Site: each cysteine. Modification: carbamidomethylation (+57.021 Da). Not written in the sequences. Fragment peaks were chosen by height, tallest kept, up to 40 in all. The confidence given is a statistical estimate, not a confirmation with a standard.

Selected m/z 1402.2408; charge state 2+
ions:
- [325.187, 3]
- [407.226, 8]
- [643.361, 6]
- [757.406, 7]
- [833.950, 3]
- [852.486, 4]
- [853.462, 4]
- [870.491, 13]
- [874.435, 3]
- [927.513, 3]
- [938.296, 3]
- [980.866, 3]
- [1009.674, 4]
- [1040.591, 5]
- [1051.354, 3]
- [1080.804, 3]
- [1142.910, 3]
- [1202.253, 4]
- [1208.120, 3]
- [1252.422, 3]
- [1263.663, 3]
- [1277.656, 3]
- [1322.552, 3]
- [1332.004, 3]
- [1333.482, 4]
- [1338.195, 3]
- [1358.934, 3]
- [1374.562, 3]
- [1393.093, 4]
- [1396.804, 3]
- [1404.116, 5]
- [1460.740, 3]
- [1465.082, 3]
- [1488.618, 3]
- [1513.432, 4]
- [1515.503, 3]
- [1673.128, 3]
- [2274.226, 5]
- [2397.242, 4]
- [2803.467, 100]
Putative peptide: SITDIINIGIGGSDLGPLM[Oxidation]VTEALKPY - very likely
Calculated monoisotopic mass: 2802.4725 Da; Error: -1.9 ppm; Share of listed intensity explained: 63%; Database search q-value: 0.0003; Termini: one end was not made by the enzyme
Assignments: 2803.467 [p], 870.491 [b8], 407.226 [y3], 757.406 [b7], 643.361 [b6], 1040.591 [b10], 2274.226 [y22], 852.486 [b8-18], 853.462 [b8-17], 2397.242 [b24], 1277.656 [y11], 927.513 [b9]

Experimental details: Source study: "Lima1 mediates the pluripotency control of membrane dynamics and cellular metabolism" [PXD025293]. The material is from Mus musculus. Recorded for this sample: treatment: proximity-dependent biotinylation of Lima1 interactors; extract: anti-biotin antibody enrichment of biotinylated peptides. enzyme=trypsin. Spectra were acquired on timsTOF Pro. Fragments with a clear isotope pattern were recalculated as singly charged ions.